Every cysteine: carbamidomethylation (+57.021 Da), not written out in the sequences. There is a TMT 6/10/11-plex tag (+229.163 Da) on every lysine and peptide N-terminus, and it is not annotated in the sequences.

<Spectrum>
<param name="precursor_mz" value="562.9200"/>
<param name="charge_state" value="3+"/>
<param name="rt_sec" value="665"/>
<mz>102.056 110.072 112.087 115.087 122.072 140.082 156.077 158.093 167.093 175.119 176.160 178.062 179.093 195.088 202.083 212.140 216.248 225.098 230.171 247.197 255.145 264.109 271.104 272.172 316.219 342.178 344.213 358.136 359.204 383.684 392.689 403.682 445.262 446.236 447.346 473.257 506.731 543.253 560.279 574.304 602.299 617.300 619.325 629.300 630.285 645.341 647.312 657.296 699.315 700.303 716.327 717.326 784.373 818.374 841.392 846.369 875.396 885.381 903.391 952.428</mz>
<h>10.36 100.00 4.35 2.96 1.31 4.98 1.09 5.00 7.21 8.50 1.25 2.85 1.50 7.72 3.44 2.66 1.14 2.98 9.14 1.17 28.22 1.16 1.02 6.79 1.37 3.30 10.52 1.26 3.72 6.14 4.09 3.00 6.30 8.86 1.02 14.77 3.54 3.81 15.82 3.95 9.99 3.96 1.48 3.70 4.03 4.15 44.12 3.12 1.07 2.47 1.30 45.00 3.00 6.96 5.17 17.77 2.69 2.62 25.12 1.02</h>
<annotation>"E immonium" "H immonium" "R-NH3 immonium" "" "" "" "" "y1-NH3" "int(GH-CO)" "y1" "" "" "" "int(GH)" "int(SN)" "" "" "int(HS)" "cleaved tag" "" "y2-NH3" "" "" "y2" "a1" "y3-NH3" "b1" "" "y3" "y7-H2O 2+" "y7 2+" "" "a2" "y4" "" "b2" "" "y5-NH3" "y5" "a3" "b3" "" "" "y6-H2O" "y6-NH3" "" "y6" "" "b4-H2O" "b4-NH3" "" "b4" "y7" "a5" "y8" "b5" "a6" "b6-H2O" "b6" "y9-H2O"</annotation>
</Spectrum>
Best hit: NEEDEGHSNSSPR - very likely
Modified residues: only the fixed ones
Explained intensity: 91%
Bonds covered: 12 of 12
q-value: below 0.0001
Protein's organism: Mus musculus
Neutral mass: 1685.738 Da
Order not shown by the fragments: none

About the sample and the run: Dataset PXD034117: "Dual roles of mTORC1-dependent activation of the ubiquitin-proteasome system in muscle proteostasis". The sample originates from Mus musculus. Experimental condition: material: skeletal muscle. Digestion was done with trypsin. Data were collected on Q Exactive HF.